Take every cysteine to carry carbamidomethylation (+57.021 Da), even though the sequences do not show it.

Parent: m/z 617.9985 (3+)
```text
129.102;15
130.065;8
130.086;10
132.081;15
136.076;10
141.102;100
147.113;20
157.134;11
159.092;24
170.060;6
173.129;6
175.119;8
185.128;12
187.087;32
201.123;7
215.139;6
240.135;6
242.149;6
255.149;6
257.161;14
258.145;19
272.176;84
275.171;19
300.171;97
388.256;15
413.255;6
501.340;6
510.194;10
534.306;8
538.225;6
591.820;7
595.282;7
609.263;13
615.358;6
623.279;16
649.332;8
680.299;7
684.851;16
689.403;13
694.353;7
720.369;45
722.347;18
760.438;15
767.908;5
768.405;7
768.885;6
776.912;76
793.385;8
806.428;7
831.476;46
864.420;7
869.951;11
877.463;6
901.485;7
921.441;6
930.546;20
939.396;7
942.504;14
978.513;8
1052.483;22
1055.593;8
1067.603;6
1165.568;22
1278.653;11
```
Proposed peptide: LWLAADDHVAAGMLLQK [0.99]
Intensity explained: 60% | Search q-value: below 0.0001 | Protein match: Heat shock protein 33 (HSP33) (H16_A1191, Q0KCD9) | Taxon: Cupriavidus necator | Precursor neutral mass: 1850.974 Da | Order not fixed by the main ion series: G12-M13
Interpreted peaks: 147.11 y1 +K, 275.17 y2 +Q, 388.26 y3 +L, 501.34 y4 +L, 689.40 y6 +GM, 760.44 y7 +A, 831.48 y8 +A, 930.55 y9 +V, 1067.60 y10 +H, 534.31 y10++, 591.82 y11++ +D, 649.33 y12++ +D, 684.85 y13++ +A, 720.37 y14++ +A, 776.91 y15++ +L, 869.95 y16++ +W, 300.17 b2 +LW, 413.26 b3 +L, 129.10 y1-H2O, 130.09 y1-NH3, 257.16 y2-H2O, 258.15 y2-NH3, 615.36 y5-NH3, 767.91 y15-H2O++, 768.41 y15-NH3++, 272.18 a2, 157.13 int(LA-CO), 185.13 int(LA), 242.15 int(LQ), 159.09 immonium W

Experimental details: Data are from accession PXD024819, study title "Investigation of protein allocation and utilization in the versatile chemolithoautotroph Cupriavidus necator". Source species: Cupriavidus necator H16. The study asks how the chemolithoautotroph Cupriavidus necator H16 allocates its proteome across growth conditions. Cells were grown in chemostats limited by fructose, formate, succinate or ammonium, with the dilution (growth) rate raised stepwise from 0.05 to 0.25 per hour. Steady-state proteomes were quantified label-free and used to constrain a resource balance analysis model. Protease used: trypsin. Instrument: Q Exactive HF; fragmentation: HCD.